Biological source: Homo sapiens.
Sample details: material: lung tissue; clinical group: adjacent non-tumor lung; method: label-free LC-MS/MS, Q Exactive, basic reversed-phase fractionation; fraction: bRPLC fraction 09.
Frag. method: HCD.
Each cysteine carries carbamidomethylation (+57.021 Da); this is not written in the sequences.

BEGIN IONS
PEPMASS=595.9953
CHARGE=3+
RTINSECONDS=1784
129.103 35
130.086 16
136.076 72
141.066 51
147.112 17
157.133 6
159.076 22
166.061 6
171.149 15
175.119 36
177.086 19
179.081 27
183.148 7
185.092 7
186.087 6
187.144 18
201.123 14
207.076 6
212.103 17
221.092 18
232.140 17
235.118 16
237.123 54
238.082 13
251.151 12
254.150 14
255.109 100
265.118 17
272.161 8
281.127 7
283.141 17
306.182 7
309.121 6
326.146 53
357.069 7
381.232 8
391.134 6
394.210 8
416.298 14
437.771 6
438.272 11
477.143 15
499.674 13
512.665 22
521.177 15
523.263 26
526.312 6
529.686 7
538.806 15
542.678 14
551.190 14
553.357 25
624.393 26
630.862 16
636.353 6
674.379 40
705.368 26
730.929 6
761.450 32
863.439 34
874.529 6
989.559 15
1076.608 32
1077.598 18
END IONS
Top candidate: (carb)-PNALSALSDLHAHKLR
P(correct): 0.99
Alternative assignments: nothing close
Modifications: carbamylation on the N-terminus; Formula: C77H128N26O23; Calculated monoisotopic mass: 1784.9646 Da; Mass error: -0.3 ppm; Backbone bonds with an ion: 13 of 15; Measured neutral mass: 1784.964 Da; Residues whose order the peaks leave open: A6-L7, K14-L15
Matched peaks:
175.12 y1+
416.30 y3+
553.36 y4+
624.39 y5+
761.45 y6+
381.23 y6++
874.53 y7+
437.77 y7++
989.56 y8+
1076.61 y9+
538.81 y9++
630.86 y11++
674.38 y12++
730.93 y13++
141.07 b1+
255.11 b2+
326.15 b3+
238.08 b2-NH3+
309.12 b3-NH3+
159.08 SA internal
186.09 NA internal
201.12 LS internal
251.15 LH internal
254.15 ALS-H2O internal
272.16 ALS internal